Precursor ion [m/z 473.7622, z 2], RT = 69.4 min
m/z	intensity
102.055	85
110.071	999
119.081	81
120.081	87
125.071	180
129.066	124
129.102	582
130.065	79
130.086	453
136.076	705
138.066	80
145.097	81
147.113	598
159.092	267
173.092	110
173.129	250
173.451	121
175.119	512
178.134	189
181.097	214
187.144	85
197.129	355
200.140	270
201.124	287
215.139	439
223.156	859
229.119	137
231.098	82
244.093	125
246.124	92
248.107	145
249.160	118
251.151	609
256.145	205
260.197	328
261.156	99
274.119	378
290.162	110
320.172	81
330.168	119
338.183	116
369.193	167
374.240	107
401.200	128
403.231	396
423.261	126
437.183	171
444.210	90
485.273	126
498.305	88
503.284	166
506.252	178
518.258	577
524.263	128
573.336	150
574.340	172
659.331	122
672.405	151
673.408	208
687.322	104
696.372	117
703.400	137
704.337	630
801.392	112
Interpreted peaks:
110.071	imm. H
129.102	y1-H2O+
130.086	y1-NH3+
136.076	imm. Y
147.113	y1+
159.092	imm. W
223.156	a2+
251.151	b2+
260.197	y2+
320.172	b3-H2O+
338.183	b3+
423.261	y3+
437.183	SWY internal
506.252	b4-H2O+
524.263	b4+
659.331	a5+
687.322	b5+
696.372	y5+
Plausible peptides:
  HISWYLK (firm)
Modified residues: none | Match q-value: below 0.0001 | Source protein: tRNA-dihydrouridine synthase (nifR, D5RBP9) | Position in protein: 272-278 | Organism: Fusobacterium nucleatum | Precursor neutral mass: 945.510 Da | Residues whose order the peaks leave open: H1-I2
Likely interfering peptide: GSPWDLDR [z=2] - y1+ 175.119, y3+ 403.231, y4+ 518.258, y5+ 704.337, y6+ 801.392

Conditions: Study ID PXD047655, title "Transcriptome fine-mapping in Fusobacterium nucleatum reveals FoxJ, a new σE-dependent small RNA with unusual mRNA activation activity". The biological source of the sample is Fusobacterium nucleatum subsp. nucleatum ATCC 23726. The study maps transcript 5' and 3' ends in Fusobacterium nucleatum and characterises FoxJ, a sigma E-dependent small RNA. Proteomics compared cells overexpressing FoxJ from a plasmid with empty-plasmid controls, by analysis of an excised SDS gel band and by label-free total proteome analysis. Experimental condition: strain: ATCC 23726; material: cells; genome: NZ_CP028109.1. Proteins were proteolysed with trypsin. Instrument: Orbitrap Fusion; fragmentation: HCD.